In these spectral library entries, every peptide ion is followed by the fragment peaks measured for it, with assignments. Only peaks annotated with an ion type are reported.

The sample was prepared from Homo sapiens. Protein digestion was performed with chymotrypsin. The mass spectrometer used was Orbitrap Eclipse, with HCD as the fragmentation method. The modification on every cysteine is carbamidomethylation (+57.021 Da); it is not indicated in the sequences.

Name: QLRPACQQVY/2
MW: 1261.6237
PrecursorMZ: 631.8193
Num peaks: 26
133.0426 13 Imm-C(cam)
136.0755 32 Imm-Y
182.0809 32 y1
214.1559 16 a2
281.1501 21 y2
289.0959 14 int(CQ)
355.1768 13 b6-NH3²⁺
363.6910 18 b6²⁺
381.2249 13 b3-NH3
398.2518 32 b3
418.7138 37 b7-H2O²⁺
419.2090 18 b7-NH3²⁺
427.7228 38 b7²⁺
482.7437 60 b8-H2O²⁺
491.7499 49 b8²⁺
541.2818 12 b9²⁺
549.3154 52 b5-NH3
566.3422 23 b5
585.2475 13 int(PACQQ)
709.3467 43 b6-NH3
726.3760 50 b6
837.4139 17 b7-NH3
854.4315 73 b7
954.4937 42 a8
965.4614 16 b8-NH3
982.4905 100 b8
Estimated probability: 99%

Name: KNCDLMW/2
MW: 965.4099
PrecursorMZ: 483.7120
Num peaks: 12
159.0918 48 Imm-W
205.0973 100 y1
336.1368 10 y2
389.1495 19 int(CDL)
390.1080 19 int(NCD)
403.1772 10 b3
503.1918 15 int(NCDL)
518.2039 38 b4
603.2913 14 a5
614.2559 11 b5-NH3
631.2874 37 b5
762.3314 20 b6
Estimated probability: 99%